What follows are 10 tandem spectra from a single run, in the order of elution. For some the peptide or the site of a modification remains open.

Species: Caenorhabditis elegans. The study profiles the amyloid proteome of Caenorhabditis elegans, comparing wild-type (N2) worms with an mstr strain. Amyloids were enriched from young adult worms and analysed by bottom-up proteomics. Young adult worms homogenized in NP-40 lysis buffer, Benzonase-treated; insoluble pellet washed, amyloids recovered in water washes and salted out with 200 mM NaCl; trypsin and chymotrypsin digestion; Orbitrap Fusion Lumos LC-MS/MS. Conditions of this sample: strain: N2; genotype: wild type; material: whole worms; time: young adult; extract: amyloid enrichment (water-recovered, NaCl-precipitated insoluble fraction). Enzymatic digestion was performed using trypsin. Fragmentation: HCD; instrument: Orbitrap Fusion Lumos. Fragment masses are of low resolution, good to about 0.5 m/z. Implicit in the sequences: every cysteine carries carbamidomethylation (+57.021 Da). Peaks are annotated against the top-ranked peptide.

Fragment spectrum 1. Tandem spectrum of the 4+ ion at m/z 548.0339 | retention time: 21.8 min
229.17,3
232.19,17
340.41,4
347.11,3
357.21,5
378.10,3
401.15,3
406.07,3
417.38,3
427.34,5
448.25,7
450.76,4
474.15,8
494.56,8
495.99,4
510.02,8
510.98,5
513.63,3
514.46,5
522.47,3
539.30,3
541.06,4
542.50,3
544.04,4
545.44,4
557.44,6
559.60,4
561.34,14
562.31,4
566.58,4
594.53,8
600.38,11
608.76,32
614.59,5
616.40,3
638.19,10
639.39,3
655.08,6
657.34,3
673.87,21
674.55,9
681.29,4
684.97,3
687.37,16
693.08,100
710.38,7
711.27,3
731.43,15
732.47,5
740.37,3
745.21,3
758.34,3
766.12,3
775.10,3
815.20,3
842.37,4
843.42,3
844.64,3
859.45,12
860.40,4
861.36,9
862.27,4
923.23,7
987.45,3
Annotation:
ion	m/z
y2	232.19
y3	347.11
y4	448.25
y5	561.34
y5 isotope	562.31
y11++	608.76
y6	674.55
y20+++	693.08
y13++	710.38
y7	731.43
y7 isotope	732.47
y8	859.45
y8 isotope	860.40
Sequences that fit:
  IGGGNDKQGFPMKQGILTN(+0.98)GR: firm
Chemical formula: C93H153N29O30S | Calculated monoisotopic mass: 2188.1059 Da | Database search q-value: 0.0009 | Protein: Small ribosomal subunit protein eS6 (rps-6, Q9NEN6) | Protein positions: 52-72

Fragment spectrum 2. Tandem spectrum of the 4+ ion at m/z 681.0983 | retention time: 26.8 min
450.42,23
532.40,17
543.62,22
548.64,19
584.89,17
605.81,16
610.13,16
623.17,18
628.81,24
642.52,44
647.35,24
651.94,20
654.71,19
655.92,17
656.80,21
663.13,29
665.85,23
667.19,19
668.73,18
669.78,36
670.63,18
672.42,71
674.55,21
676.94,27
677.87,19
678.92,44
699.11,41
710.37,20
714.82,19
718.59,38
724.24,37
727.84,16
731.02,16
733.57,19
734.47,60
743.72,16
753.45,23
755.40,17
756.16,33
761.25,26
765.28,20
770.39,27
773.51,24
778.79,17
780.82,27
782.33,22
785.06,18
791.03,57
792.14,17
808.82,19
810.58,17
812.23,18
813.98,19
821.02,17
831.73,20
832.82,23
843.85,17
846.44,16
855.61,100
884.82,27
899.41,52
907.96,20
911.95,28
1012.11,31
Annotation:
ion	m/z
b8++	450.42
y5	532.40
y12++	642.52
y6	647.35
y13++	699.11
y7	718.59
y14++	734.47
b7	770.39
y15++	791.03
y8	846.44
y16++	855.61
b8	899.41
y17++	911.95
Sequences that fit:
  KLEGDINELEIALDHANKAN(+0.98)ADAQK: good
  KLEGDINELEIALDHANKANADAQ(+0.98)K: speculative
Chemical formula: C115H189N33O43 | Calculated monoisotopic mass: 2720.3617 Da | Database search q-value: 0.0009 | Protein: Myosin-4 (unc-54, P02566) | Protein positions: 1626-1650

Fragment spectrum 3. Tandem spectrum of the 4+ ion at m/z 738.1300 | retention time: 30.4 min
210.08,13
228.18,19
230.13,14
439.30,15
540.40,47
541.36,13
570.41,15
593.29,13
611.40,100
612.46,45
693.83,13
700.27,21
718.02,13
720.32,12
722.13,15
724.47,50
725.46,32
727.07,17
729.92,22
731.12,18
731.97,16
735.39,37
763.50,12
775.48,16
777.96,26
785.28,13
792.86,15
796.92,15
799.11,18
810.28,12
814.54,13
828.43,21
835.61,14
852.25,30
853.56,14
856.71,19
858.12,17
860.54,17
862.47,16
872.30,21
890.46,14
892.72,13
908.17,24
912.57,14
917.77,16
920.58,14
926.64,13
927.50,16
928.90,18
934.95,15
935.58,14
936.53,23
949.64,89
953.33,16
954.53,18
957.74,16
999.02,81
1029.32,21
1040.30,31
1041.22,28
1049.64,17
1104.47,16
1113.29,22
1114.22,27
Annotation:
ion	m/z
b2	228.18
y3	439.30
y4	540.40
y4 isotope	541.36
y5	611.40
y5 isotope	612.46
y6	724.47
y15++	860.54
y24+++ or y16-H2O++	908.17
y8-H2O	935.58
y8-NH3	936.53
b19-H2O++	1040.30
b20++	1113.29
Sequences that fit:
  VQEQMKLTGTLEGHTGWVTQIATYTR via the M+1 peak: fair
  VQEQ(+0.98)MKLTGTLEGHTGWVTQIATYTR: speculative
Protein: Small ribosomal subunit protein RACK1 (rack-1, Q21215) | Protein positions: 2-27

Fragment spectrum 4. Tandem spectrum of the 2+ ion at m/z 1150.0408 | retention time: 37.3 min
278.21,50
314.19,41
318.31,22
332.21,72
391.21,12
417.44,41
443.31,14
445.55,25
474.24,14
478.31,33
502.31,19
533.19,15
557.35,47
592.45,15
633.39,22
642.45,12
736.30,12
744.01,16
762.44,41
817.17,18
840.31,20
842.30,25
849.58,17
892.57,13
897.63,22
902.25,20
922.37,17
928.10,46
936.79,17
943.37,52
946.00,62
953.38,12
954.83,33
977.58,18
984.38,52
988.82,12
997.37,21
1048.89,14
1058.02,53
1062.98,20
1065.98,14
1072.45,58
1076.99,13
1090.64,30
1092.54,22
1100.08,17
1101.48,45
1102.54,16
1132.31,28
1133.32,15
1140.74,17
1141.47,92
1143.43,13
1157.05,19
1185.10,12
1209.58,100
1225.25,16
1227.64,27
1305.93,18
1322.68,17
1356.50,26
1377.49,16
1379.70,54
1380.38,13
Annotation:
ion	m/z
y2	278.21
b3-H2O	314.19
b3	332.21
y3	391.21
a5	474.24
y4	478.31
b5	502.31
y5	592.45
b6	633.39
b7	762.44
y7	842.30
b8	849.58
a9	892.57
y17++	928.10
y8	943.37
b10	977.58
y18++	984.38
y19++	1058.02
y9	1072.45
b11	1090.64
y20++	1101.48
p-H2O++	1141.47
y10	1209.58
b12	1227.64
y11	1322.68
b13	1356.50
y12	1379.70
Sequences that fit:
  PSFLGMESAGIHETSYNSIMK: firm
Chemical formula: C100H155N25O33S2 | Calculated monoisotopic mass: 2298.0661 Da | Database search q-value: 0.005

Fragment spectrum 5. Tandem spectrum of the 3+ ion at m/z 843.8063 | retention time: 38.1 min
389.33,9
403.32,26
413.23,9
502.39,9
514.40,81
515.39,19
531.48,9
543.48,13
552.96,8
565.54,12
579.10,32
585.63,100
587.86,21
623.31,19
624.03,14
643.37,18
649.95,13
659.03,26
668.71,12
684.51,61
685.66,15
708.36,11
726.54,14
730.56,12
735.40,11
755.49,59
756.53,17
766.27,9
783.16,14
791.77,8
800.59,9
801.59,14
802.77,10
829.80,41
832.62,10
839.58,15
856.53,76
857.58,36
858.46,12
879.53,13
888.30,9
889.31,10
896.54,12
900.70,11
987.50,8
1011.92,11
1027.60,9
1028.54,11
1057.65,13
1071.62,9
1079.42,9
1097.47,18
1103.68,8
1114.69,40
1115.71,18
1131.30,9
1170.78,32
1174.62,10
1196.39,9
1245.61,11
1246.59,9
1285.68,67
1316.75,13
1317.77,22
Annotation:
ion	m/z
b3	389.33
b4	502.39
y4	514.40
y4 isotope	515.39
b12-H2O++	579.10
b12++	587.86
b14-H2O++	649.95
b14++	659.03
y6	684.51
y6 isotope	685.66
b6	730.56
y7	755.49
y7 isotope	756.53
b7	801.59
y8-NH3	839.58
y8	856.53
y8 isotope	857.58
b18++	888.30
y19++	900.70
y9	1027.60
b11	1103.68
y10	1114.69
y10 isotope	1115.71
b14	1316.75
Sequences that fit:
  KFLIDLASGGTAAAVSK(+43.01)TAVAPIER: good
Chemical formula: C112H189N31O35 | Calculated monoisotopic mass: 2528.3962 Da | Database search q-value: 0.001

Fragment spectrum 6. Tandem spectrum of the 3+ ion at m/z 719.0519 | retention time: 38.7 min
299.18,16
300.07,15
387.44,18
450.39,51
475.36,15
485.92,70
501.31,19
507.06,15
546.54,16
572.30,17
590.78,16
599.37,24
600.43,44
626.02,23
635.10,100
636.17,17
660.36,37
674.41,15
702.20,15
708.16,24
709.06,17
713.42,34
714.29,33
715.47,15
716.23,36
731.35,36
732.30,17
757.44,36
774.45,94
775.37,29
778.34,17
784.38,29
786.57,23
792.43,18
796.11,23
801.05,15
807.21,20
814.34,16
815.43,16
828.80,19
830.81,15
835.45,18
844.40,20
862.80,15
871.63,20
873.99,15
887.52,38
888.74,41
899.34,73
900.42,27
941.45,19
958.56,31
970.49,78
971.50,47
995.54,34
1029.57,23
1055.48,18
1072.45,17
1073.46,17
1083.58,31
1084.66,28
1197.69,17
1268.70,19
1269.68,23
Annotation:
ion	m/z
b8++	450.39
y3	475.36
b9++	485.92
b4	501.31
a5	572.30
b11++	599.37
b5	600.43
b12-H2O++	626.02
b12++	635.10
y5	660.36
b6	713.42
y6	774.45
y6 isotope	775.37
y14++	778.34
b7	784.38
y7	887.52
b8	899.34
b8 isotope	900.42
y8-NH3 or y17-H2O++	941.45
y8	958.56
b9	970.49
b9 isotope	971.50
y9-NH3	1055.48
y9	1072.45
b10	1083.58
b11	1197.69
b12	1268.70
Sequences that fit:
  VRMNVLADALNAINNAEK(+43.01)R: good
Chemical formula: C89H155N31O29S | Calculated monoisotopic mass: 2154.1328 Da | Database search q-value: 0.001

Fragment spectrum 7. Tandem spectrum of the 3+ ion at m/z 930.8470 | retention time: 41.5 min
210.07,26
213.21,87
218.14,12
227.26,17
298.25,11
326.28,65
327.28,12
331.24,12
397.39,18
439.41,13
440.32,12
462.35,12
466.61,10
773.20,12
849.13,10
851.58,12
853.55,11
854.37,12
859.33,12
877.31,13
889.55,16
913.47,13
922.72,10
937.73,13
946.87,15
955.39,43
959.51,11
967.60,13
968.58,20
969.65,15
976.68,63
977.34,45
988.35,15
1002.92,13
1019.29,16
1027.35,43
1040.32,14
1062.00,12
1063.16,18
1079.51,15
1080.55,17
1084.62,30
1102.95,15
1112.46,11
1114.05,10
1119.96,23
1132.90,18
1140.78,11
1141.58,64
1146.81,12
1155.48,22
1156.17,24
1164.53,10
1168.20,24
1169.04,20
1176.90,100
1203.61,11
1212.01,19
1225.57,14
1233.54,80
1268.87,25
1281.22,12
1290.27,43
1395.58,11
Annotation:
ion	m/z
b2	213.21
y2	218.14
a3	298.25
b3	326.28
y3	331.24
b4	439.41
y4	462.35
y7	859.33
y16++	976.68
y8	988.35
y17++	1027.35
y19++	1141.58
b11	1146.81
b20-H2O++	1156.17
y20++	1176.90
y21++	1233.54
Sequences that fit:
  LVIIANNTPPLRK(+43.01)SEIEYYAMLAK: good
Chemical formula: C127H208N32O36S | Calculated monoisotopic mass: 2789.5150 Da | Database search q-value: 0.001 | Protein: Large ribosomal subunit protein eL30 (rpl-30, Q9XWS4) | Protein positions: 47-70

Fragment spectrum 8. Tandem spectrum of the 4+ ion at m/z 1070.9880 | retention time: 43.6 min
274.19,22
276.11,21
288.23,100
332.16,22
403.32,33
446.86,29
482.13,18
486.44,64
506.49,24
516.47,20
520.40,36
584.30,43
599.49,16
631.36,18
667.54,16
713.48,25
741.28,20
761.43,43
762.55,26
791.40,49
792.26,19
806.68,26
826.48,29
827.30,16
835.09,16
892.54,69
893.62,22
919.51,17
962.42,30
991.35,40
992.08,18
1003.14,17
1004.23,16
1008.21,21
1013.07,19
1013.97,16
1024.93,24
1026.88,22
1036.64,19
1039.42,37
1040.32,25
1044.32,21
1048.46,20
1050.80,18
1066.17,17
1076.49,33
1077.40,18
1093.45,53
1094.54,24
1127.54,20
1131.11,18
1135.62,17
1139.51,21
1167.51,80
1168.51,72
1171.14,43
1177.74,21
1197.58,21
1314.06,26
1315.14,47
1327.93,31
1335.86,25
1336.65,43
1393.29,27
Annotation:
ion	m/z
a2	276.11
y2	288.23
y3	403.32
b7++	446.86
y4	516.47
b8++	520.40
b9++	584.30
y5	631.36
b6	761.43
b6 isotope	762.55
y6	791.40
y6 isotope	792.26
b13++	806.68
b14++	835.09
b7	892.54
b7 isotope	893.62
y7	962.42
y16++	1013.07
b8	1039.42
b8 isotope	1040.32
b18++	1044.32
y8	1093.45
y8 isotope	1094.54
a9	1139.51
b9	1167.51
b9 isotope	1168.51
b21++	1197.58
y23++	1335.86
Sequences that fit:
  FRCPEAMFQPSFLGMESAGIHETSYNSIMK(+43.01)CDIDIR: good
Chemical formula: C184H282N50O58S5 | Calculated monoisotopic mass: 4279.9258 Da | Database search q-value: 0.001 | Protein: Actin-1 (act-1, P0DM41) | Protein positions: 256-291

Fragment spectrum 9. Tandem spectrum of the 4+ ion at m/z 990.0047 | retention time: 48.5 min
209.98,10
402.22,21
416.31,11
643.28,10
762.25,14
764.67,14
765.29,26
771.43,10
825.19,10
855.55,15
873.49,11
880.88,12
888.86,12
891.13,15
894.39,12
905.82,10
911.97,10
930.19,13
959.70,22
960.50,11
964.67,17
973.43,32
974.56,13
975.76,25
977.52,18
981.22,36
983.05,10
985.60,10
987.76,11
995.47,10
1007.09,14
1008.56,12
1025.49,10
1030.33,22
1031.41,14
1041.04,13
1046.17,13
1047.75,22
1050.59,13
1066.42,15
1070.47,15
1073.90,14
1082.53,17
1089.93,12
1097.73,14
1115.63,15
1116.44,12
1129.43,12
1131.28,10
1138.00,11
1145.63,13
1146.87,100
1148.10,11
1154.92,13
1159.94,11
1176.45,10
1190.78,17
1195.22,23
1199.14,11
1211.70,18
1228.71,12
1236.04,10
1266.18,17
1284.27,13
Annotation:
ion	m/z
y3	402.22
y5	643.28
y6	771.43
y8	959.70
y8 isotope	960.50
b18-H2O++	964.67
b18++	973.43
b20++	1082.53
y10	1145.63
b21++	1146.87
Sequences that fit:
  QVAGSMKLELAQYREVAAFAQFGSDLDASTQQLLNR via the M+1 peak: good
Chemical formula: C172H275N49O56S | Calculated monoisotopic mass: 3954.9898 Da | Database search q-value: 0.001 | Protein: ATP synthase subunit alpha, mitochondrial (atp-1, Q9XXK1) | Protein positions: 413-448

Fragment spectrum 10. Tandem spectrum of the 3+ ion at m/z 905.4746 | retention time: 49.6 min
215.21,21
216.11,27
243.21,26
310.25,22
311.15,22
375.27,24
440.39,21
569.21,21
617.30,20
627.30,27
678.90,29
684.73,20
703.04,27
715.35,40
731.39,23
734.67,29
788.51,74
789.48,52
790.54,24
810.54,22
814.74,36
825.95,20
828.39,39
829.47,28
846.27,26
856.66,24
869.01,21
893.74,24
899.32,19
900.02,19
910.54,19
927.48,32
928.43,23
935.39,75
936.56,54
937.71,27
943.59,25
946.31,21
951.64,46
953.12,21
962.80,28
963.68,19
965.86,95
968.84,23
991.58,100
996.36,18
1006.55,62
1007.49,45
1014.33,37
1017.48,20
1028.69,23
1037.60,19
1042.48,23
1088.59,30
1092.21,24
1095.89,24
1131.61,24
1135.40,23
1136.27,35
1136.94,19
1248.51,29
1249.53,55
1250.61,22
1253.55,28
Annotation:
ion	m/z
b3	216.11
y3	375.27
b6-H2O	569.21
y5	617.30
b7	715.35
y6	731.39
y7	788.51
b8	828.39
b9	927.48
b9 isotope	928.43
y8	935.39
y8 isotope	936.56
y9	1006.55
y9 isotope	1007.49
b10-H2O	1037.60
Sequences that fit:
  GGTLEEQIVQTNPVLEAFGNAK(+43.01)TVR: good
Chemical formula: C117H192N34O40 | Calculated monoisotopic mass: 2713.4035 Da | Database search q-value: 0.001 | Protein: Myosin-3 (myo-3, P12844) | Protein positions: 216-240